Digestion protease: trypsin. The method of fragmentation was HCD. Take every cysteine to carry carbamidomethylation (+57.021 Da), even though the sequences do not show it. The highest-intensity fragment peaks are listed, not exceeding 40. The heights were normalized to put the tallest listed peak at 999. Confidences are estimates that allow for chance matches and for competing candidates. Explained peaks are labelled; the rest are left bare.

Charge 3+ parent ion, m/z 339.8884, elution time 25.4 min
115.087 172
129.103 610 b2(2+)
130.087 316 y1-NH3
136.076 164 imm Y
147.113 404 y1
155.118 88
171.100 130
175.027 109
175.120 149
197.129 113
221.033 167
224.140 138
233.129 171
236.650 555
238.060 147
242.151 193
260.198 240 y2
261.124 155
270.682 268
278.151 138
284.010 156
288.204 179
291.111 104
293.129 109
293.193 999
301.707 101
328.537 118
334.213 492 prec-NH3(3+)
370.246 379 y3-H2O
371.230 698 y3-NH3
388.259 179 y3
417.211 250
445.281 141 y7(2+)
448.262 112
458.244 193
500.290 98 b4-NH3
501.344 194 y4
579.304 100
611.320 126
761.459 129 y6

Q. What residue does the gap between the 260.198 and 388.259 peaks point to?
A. They sit 128.061 apart, and that matches glutamine (Q) (residue mass 128.059).

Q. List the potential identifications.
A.
* KKPYIQLK (confidence 0.99)

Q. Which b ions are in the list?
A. b2.

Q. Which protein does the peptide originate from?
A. Ubiquitin carboxyl-terminal hydrolase 15 (USP15, Q9Y4E8), residues 401 to 408.

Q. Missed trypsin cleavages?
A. 1 left uncut: after K1.

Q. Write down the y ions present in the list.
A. y1, y2, y3, y4, y6 and y7.